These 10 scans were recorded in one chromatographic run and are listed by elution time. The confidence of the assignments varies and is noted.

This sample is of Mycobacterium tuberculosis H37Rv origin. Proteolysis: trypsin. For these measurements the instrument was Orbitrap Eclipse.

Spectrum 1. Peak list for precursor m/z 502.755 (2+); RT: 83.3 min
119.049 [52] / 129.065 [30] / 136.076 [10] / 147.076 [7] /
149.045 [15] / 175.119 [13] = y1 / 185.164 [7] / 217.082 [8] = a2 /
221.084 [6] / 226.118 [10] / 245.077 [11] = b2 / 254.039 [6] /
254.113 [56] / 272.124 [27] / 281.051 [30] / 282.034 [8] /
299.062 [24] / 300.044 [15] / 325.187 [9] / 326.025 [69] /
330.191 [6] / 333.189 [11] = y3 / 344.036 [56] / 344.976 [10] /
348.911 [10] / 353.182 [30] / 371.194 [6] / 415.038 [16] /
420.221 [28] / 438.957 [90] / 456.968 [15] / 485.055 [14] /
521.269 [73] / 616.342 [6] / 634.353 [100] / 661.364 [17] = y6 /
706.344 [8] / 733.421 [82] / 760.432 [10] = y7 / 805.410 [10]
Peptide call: DEVNTLSAR 90%
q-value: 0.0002
Source protein: Chromosome partition protein Smc (smc, P9WGF3)

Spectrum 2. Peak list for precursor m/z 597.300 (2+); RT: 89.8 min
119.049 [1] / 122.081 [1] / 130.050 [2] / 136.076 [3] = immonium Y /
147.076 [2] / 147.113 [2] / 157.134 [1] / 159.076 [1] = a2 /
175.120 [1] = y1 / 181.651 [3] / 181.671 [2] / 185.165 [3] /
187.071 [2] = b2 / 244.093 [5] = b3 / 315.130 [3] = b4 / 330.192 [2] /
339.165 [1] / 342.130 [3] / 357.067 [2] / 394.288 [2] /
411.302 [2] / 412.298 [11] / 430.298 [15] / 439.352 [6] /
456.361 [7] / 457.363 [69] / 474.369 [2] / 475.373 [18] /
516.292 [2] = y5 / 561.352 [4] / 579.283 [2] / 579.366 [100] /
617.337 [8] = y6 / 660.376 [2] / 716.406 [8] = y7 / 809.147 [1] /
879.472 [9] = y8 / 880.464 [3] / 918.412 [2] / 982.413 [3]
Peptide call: DAGAYVTVQGGR 90%
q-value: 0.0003
Source protein: Possible oxidoreductase (Rv0161, O07406)

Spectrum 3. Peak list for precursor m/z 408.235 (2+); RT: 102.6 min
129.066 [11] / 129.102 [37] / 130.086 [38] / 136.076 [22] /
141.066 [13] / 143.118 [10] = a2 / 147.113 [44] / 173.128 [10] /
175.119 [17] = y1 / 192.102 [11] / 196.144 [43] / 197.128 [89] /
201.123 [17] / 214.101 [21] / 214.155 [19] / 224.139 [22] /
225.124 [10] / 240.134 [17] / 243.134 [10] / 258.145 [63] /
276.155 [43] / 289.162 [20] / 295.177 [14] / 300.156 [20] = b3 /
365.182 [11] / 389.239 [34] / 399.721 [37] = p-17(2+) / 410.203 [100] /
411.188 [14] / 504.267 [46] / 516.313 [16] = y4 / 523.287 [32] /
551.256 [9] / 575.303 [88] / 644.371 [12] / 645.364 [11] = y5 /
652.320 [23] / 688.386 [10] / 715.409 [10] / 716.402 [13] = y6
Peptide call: VAEIVER 60%; AVEEIVR 20%
More than one sequence is compatible with the scan.
Apparently also in the isolation window: QLADIEK, charge 2, m/z 408.73; its peaks: y1 147.113, y2 276.155, y3 389.239, y4 504.267, y5 575.303, y6 688.386

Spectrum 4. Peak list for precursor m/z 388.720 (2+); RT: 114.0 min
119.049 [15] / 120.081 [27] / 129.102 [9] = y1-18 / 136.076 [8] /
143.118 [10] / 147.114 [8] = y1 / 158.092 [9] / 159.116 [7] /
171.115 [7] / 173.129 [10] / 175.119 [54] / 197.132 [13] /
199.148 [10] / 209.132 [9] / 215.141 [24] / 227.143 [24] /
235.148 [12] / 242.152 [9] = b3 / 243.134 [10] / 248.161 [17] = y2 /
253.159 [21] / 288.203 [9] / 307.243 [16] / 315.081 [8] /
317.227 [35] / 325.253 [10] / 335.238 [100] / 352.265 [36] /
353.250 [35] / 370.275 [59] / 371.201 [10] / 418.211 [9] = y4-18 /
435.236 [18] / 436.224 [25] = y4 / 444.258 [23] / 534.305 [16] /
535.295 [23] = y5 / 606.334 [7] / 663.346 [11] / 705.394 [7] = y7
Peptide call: AGIVGMTK 90%
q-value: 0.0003
Source protein: Uncharacterized oxidoreductase Rv1350 (fabG2, P9WGR9)

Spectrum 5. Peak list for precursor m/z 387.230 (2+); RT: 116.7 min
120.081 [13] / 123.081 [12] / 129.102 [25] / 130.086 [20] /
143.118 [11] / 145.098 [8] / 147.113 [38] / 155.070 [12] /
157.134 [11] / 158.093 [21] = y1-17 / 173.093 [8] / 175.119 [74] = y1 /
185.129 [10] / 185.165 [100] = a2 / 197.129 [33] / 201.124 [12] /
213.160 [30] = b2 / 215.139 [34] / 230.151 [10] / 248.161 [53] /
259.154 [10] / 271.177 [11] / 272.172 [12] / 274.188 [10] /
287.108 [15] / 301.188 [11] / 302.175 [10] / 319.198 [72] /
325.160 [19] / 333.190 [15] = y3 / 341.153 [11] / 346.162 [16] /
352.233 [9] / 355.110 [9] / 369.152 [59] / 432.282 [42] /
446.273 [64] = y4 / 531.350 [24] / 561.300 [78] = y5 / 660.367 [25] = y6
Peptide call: LVDLGTR 99%
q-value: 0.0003
Source protein: Probable shikimate 5-dehydrogenase AroE (5-dehydroshikimate reductase) (aroE, I6Y120)

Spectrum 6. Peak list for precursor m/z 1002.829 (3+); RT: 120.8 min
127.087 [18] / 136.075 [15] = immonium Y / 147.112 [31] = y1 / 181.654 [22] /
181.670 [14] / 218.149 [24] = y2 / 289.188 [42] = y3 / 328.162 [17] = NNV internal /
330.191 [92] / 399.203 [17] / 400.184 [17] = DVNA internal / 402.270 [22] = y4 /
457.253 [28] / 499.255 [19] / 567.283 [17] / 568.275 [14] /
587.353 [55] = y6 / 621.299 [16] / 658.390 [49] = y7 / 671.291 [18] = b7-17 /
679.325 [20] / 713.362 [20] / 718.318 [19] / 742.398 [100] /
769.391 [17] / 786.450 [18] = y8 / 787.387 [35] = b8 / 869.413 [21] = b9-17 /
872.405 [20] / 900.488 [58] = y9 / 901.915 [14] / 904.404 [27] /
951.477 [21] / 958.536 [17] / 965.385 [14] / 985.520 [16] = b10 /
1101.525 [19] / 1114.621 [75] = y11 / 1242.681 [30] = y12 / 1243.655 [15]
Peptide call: AMSVANNVVVDVNAC[+57.0215]GYQITNQAGQIAAK 90%
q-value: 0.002
Source protein: Serine/threonine-protein kinase PknH (pknH, P9WI70)

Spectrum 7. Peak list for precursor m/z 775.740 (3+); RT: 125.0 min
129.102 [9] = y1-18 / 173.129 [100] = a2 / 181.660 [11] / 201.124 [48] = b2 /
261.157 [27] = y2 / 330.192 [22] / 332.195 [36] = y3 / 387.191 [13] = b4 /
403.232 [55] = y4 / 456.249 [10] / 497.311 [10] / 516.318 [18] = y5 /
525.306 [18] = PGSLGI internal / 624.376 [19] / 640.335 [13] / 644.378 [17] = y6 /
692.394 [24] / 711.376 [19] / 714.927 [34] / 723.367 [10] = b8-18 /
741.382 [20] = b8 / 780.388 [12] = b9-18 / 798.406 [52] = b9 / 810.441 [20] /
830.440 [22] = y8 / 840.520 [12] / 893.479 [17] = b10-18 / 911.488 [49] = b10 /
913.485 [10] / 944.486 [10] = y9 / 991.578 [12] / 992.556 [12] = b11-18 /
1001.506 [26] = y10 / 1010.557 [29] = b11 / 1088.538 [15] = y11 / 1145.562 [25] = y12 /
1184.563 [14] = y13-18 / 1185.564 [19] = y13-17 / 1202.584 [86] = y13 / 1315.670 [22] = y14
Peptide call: TVADPGSLGIVLGGSGNGEQIAANK 99%
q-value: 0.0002
Source protein: Ribose-5-phosphate isomerase B (rpiB, P9WKD7)

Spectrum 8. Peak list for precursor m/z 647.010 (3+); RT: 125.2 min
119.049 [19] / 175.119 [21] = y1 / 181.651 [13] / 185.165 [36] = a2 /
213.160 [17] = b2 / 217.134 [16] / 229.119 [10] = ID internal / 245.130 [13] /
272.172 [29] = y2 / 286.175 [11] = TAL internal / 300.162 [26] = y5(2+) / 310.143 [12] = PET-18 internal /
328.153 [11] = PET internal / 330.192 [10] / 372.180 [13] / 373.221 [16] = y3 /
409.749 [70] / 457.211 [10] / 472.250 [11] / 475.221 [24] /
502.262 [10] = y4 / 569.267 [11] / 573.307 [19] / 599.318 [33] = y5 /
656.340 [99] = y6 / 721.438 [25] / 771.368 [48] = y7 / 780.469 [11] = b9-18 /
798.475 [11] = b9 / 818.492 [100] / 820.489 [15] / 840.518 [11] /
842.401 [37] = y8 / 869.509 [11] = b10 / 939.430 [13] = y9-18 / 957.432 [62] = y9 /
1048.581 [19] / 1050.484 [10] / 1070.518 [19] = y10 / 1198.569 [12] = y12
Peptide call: IVTALATAGAIDADGPETPR 99%
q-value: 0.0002
Source protein: Aminopeptidase N (pepN, L7N655)
Apparently also in the isolation window: FPTEPPAAPLPR, charge 2, m/z 646.85; its peaks: b2 245.130, b4 475.221, y7 721.438, y8 818.492, y10 1048.581

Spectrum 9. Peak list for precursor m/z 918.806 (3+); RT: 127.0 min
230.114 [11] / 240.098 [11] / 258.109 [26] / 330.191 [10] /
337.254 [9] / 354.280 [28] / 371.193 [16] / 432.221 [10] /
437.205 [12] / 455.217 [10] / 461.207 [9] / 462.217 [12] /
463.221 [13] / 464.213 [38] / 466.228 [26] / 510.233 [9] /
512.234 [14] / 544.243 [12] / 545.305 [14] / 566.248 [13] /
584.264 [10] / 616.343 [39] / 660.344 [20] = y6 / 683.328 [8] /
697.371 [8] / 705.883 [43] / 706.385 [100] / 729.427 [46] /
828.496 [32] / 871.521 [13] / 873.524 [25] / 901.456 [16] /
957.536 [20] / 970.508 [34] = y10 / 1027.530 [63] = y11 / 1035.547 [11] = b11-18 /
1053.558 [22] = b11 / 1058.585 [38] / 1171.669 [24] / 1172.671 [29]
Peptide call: LPAGSNTPTTLPFTDTIGPGGVAVNSNR 60%

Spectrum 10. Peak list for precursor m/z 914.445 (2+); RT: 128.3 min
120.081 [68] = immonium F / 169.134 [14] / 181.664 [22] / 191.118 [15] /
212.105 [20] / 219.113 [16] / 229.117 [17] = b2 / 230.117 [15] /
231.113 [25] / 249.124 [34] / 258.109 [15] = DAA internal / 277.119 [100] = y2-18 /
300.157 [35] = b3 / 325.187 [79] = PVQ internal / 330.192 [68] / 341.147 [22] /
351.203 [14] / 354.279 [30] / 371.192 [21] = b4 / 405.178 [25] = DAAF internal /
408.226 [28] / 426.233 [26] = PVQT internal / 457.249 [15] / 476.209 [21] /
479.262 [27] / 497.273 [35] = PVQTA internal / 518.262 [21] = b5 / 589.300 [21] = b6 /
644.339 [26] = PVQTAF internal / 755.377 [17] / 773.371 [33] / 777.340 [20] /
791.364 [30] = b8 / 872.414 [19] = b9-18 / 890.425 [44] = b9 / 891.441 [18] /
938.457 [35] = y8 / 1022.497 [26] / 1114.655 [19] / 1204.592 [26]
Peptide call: LDAAFASDVPVQTAFEF 90%
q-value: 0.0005
Source protein: N-acetyltransferase Eis (eis, P9WFK7)